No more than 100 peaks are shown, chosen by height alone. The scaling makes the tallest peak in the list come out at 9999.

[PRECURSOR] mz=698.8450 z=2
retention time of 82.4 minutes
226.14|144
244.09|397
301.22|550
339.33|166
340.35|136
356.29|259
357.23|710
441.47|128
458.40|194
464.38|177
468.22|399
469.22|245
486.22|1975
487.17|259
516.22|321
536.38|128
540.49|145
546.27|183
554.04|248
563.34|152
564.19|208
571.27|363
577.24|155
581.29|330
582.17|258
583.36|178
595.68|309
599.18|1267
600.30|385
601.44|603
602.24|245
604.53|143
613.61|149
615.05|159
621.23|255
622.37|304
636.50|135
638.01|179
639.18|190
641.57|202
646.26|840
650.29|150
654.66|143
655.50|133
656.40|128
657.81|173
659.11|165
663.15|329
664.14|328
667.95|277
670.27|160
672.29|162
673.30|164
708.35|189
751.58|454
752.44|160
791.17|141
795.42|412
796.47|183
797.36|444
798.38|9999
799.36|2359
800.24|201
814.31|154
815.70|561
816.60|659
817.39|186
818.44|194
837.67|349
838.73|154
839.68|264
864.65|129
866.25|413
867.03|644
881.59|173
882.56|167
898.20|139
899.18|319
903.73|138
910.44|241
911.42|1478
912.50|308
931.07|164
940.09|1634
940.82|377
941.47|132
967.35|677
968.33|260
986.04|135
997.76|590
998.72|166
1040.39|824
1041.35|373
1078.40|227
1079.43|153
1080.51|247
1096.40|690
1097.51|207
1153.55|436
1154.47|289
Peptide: NELEIPGQYDGR[Label:13C(6)]
Confidence: near certain, 99%
Elemental formula: C53[13C]6H91N17O22 | Calculated monoisotopic mass: 1395.6726 Da | Matched intensity: 50% | Backbone bonds with an ion: 5 of 11 | Protein's organism: Homo sapiens | Measured neutral mass: 1395.675 Da
Assignments: b2 244.09, b3 357.23, b4-H2O 468.22, b4 486.22, b4 iso1 487.17, y4 516.22, a5 571.27, b5-H2O 581.29, b5 599.18, b5 iso1 600.30, y7 798.38, y7 iso1 799.36, y8 911.42, y8 iso1 912.50, y9 1040.39, y9 iso1 1041.35, y10 1153.55, y10 iso1 1154.47

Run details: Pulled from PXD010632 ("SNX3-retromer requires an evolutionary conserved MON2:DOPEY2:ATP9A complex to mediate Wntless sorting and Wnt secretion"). The biological material was derived from Homo sapiens. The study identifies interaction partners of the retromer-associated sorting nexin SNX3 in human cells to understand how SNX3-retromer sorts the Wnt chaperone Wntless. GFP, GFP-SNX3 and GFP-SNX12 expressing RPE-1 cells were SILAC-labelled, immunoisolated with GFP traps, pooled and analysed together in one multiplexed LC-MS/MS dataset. The proteins underwent trypsin digestion. The instrument in this experiment was LTQ Orbitrap Velos; ions were fragmented by CID. Fragment masses are of low resolution, good to about 0.5 m/z.